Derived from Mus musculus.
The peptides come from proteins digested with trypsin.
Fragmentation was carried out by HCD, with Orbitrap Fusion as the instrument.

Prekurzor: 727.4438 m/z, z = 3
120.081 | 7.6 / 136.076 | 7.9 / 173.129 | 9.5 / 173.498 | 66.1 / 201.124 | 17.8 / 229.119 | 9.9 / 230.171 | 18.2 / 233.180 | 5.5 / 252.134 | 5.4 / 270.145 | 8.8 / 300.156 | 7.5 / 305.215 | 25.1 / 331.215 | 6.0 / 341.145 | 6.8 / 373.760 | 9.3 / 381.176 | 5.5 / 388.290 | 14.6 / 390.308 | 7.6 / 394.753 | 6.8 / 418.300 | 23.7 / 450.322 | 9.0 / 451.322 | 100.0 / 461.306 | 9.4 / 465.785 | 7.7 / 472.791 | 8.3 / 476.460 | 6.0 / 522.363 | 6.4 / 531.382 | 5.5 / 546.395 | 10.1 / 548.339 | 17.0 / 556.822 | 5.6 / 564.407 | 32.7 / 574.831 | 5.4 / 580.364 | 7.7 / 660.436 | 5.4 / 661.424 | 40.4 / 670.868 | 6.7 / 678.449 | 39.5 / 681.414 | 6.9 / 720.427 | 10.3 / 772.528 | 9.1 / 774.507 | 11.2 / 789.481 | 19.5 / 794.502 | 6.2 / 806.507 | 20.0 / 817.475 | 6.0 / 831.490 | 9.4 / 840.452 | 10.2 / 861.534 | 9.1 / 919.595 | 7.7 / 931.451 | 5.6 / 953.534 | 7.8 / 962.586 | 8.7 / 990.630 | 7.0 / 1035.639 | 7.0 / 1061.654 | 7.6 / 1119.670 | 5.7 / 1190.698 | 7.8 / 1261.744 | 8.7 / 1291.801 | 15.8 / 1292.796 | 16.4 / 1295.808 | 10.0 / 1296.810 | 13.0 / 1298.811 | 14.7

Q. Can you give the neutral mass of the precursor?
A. Subtract 1.00728 from the m/z and multiply the result by 3: 2179.310 Da.

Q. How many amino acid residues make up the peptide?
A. 14 residues in total.

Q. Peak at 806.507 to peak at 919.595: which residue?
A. The gap equals 113.088 and corresponds to leucine or isoleucine (L/I), which has a residue mass of 113.084.

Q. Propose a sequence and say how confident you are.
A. IK(tmtpro)DLSTVEALQNLK(tmtpro)
Reliability: very strong, 99%

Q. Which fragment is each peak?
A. 451.322 -> y1, 564.407 -> y2, 678.449 -> y3, 806.507 -> y4, 919.595 -> y5, 990.630 -> y6, 1119.670 -> y7, 546.395 -> b2, 661.424 -> b3, 331.215 -> b3^2, 774.507 -> b4, 861.534 -> b5, 962.586 -> b6, 1061.654 -> b7, 1190.698 -> b8, 1261.744 -> b9, 660.436 -> y3-H2O, 789.481 -> y4-NH3, 472.791 -> b6-H2O^2, 173.129 -> int LS-CO, 201.124 -> int LS, 229.119 -> int DL, 300.156 -> int VEA, 548.339 -> int K(tmtpro)D, 305.215 -> tag ion

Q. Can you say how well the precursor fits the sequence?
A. Referenced to the computed m/z of 727.4430, the error is +1.0 ppm.

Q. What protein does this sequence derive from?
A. Acidic leucine-rich nuclear phosphoprotein 32 family member E (Anp32e, P97822), residues 100 to 113.

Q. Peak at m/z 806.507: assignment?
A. Peak at m/z 806.507, assigned y4: the last 4 residues (QNLK), charge 1+.